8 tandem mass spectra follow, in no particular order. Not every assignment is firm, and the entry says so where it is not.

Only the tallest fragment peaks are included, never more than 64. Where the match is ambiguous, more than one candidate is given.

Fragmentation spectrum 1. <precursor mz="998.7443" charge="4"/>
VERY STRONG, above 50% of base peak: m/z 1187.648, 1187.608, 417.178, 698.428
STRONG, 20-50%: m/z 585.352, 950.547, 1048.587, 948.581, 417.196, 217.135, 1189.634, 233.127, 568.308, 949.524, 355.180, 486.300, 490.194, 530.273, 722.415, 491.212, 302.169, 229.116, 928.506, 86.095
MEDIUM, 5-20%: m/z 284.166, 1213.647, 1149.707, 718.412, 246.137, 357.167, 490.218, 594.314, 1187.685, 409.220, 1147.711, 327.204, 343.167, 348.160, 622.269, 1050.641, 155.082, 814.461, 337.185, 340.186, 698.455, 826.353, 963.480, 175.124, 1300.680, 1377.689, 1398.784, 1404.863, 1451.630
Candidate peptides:
1) TLSAISSSTDPTSYDGFGPFMPGFDIIPYNDLPALER (confidence 60%)
Neutral mass: 3990.948 Da
Assigned peaks:
* 86.095 = L/I immonium
* 175.124 = y1
* 284.166 = y5-H2O²⁺
* 302.169 = b3
* 343.167 = int(NDL)
* 417.178 = int(PGFD)
* 486.300 = b5
* 568.308 = y5-NH3
* 585.352 = y5
* 594.314 = y10²⁺
* 698.428 = y6
* 963.480 = b10
* 1187.608 = y10
* 1300.680 = y11

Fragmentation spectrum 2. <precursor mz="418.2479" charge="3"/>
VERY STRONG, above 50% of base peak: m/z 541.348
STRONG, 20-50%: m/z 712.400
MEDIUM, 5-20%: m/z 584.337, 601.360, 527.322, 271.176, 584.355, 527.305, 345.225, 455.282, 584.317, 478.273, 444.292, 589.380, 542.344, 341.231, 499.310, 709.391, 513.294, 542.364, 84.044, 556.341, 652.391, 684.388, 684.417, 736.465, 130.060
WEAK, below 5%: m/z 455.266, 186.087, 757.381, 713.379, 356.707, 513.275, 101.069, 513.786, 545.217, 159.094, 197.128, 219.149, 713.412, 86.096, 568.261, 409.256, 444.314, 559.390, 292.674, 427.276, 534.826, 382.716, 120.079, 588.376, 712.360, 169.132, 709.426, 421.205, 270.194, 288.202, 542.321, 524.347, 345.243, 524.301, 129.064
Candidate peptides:
1) RLAWGQPVGLR (confidence 99%)
Mass error: +1.5 ppm
Organism: Homo sapiens
Neutral mass: 1251.722 Da
Assigned peaks:
* 84.044 = Q-NH3 immonium
* 86.096 = L/I immonium
* 159.094 = W immonium
* 186.087 = int(GQ)
* 197.128 = int(PV)
* 270.194 = b2
* 271.176 = y5²⁺
* 288.202 = y2
* 292.674 = b5²⁺
* 341.231 = b3
* 345.225 = y3
* 444.292 = y4
* 527.305 = b4
* 541.348 = y5
* 556.341 = a5
* 584.337 = b5
* 652.391 = y6-NH3
* 709.391 = y7-NH3
* 712.400 = b6

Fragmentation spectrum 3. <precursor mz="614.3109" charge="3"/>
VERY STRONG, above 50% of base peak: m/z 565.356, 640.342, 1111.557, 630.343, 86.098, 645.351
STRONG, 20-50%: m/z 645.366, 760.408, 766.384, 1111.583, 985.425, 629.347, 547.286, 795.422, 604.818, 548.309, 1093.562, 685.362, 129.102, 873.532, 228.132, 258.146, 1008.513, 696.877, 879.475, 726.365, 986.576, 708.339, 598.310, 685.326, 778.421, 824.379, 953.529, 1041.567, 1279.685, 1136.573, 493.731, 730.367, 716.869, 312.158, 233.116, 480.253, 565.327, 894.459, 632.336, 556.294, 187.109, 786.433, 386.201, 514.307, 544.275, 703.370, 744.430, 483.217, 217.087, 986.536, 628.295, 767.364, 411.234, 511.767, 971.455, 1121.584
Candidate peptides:
1) SAVQKPPSTGSAPAIESVD (confidence 99%)
Mass error: -5.7 ppm
Organism: Homo sapiens
Neutral mass: 1839.911 Da
Assigned peaks:
* 86.098 = L/I immonium
* 233.116 = y2
* 258.146 = b3
* 386.201 = b4
* 511.767 = b11-H2O²⁺
* 514.307 = b5
* 547.286 = b12-H2O²⁺
* 556.294 = b12²⁺
* 604.818 = b13²⁺
* 640.342 = b14²⁺
* 696.877 = b15²⁺
* 730.367 = y7
* 778.421 = b8-NH3
* 795.422 = b8
* 879.475 = b9-NH3
* 953.529 = b10
* 1093.562 = b12-H2O
* 1111.583 = b12
* 1279.685 = b14

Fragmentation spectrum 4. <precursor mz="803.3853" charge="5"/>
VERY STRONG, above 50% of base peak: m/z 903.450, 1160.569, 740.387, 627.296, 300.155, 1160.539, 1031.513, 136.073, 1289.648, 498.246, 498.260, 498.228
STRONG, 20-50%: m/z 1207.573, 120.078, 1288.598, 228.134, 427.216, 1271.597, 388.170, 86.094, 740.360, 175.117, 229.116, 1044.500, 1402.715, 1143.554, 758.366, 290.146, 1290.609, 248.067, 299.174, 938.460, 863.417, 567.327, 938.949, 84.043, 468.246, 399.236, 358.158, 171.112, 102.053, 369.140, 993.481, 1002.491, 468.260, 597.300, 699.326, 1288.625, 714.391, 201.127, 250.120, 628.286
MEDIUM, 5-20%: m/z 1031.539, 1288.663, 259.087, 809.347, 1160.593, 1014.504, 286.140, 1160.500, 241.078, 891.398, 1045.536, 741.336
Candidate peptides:
1) LGEVSVESENYVQAVEEFQSC(+57.02)LNLQEQYLEAHDR (confidence 90%)
Mass error: +11.7 ppm
Organism: Homo sapiens
Neutral mass: 4011.890 Da
Assigned peaks:
* 86.094 = L/I immonium
* 120.078 = F immonium
* 136.073 = Y immonium
* 171.112 = b2
* 175.117 = y1
* 286.140 = int(GEV)
* 290.146 = y2
* 299.174 = int(VQA)
* 300.155 = b3
* 468.246 = b5-H2O
* 498.246 = y4
* 627.296 = y5
* 740.360 = y6
* 758.366 = y12²⁺
* 1044.500 = b10
* 1160.539 = y9
* 1288.598 = y10

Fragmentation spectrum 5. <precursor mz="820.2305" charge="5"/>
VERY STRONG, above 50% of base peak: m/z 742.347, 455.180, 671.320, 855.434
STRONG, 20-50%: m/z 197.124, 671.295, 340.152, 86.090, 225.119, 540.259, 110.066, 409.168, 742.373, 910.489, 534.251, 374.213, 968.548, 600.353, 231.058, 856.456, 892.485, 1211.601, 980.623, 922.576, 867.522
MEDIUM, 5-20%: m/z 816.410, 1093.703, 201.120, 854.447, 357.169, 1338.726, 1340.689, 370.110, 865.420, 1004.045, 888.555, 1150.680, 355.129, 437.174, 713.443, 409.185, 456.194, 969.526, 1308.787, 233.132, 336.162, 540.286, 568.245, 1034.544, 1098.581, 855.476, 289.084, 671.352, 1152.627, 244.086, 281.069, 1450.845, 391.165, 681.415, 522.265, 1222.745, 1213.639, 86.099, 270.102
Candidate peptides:
1) (-17.03)-QIDDILSVASVRPAVLQVEC(+57.02)HPYLAQNELIAHC(+57.02)QAR (confidence 90%)
Mass error: +13.1 ppm
Organism: Homo sapiens
Neutral mass: 4096.116 Da
Assigned peaks:
* 86.099 = L/I immonium
* 225.119 = b2
* 336.162 = y5²⁺
* 340.152 = b3
* 374.213 = y3
* 437.174 = b4-H2O
* 455.180 = b4
* 534.251 = y4
* 540.286 = y9-H2O²⁺
* 671.295 = y5
* 742.347 = y6
* 855.434 = y7
* 1211.601 = y10

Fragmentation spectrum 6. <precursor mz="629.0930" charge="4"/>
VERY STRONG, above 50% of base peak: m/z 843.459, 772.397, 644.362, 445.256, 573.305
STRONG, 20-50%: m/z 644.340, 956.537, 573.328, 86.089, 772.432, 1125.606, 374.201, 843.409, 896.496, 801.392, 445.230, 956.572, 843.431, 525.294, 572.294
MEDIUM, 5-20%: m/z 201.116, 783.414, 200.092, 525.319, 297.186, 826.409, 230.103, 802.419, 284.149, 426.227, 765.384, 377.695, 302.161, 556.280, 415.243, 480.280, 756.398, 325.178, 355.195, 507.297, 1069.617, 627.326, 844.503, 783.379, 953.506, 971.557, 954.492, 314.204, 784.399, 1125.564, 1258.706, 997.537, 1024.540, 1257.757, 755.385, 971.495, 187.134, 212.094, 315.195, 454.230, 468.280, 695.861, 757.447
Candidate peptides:
1) AGTLTVEELGATLTSLLAQAQAQAR (confidence 90%)
Mass error: -2.7 ppm
Organism: Homo sapiens
Neutral mass: 2512.343 Da
Assigned peaks:
* 314.204 = int(LTV)
* 325.178 = b4-H2O
* 426.227 = b5-H2O
* 445.256 = y4
* 525.294 = b6-H2O
* 556.280 = y5-NH3
* 573.305 = y5
* 627.326 = y6-NH3
* 644.340 = y6
* 755.385 = y7-NH3
* 772.397 = y7
* 783.379 = b8-H2O
* 801.392 = b8
* 826.409 = y8-NH3
* 843.431 = y8
* 953.506 = b10-H2O
* 956.537 = y9
* 971.495 = b10
* 1024.540 = b11-H2O
* 1069.617 = y10
* 1125.564 = b12-H2O

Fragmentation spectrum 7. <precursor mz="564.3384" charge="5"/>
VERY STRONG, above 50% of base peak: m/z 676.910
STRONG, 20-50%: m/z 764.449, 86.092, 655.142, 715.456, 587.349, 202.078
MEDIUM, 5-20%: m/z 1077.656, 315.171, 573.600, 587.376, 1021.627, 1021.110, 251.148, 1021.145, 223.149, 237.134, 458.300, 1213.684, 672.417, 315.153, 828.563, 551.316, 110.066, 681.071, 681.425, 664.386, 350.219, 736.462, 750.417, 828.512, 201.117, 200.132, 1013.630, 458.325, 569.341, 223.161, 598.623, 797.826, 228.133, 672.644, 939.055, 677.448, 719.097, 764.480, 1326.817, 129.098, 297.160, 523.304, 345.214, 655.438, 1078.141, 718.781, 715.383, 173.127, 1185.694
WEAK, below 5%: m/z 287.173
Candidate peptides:
1) ISNIVHISNLVRPFTLGQLKELLGR (confidence 90%)
Mass error: +5.9 ppm
Organism: Homo sapiens
Neutral mass: 2816.656 Da
Assigned peaks:
* 173.127 = a2
* 287.173 = a3
* 297.160 = b3-H2O
* 315.171 = b3
* 458.300 = y4
* 569.341 = y5-H2O
* 587.349 = y5
* 664.386 = b6
* 681.071 = y18³⁺
* 715.456 = y6
* 718.781 = y19³⁺
* 764.449 = y20³⁺
* 1013.630 = y9
* 1021.110 = y18²⁺
* 1077.656 = y19²⁺

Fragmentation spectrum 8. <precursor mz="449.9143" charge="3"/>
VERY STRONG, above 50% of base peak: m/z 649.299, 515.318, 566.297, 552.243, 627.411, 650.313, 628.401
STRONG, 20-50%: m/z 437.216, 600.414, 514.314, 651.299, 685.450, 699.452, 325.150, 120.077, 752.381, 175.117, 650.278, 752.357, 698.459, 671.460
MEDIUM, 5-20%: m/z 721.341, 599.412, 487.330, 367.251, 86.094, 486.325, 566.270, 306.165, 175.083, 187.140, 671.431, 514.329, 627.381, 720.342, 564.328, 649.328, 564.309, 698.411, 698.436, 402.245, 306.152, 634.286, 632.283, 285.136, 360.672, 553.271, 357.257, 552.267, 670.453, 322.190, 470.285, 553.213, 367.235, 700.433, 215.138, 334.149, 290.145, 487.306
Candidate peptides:
1) GSGVSNFAQLIVR (confidence 35%)
Neutral mass: 1346.721 Da
Assigned peaks:
* 86.094 = L/I immonium
* 175.117 = y1
* 649.299 = b7
* 699.452 = y6
* 720.342 = b8

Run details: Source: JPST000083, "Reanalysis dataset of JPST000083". Sample from Homo sapiens. Deep proteome profiling of a human induced pluripotent stem cell line by single-shot LC-MS/MS on a two-meter monolithic silica C18 capillary column without prefractionation. there are no experimental groups. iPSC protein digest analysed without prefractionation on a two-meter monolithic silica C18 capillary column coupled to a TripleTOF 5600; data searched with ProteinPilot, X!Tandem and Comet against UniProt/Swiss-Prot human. The digestion used trypsin. The mass spectrometer used for acquisition was TripleTOF 5600.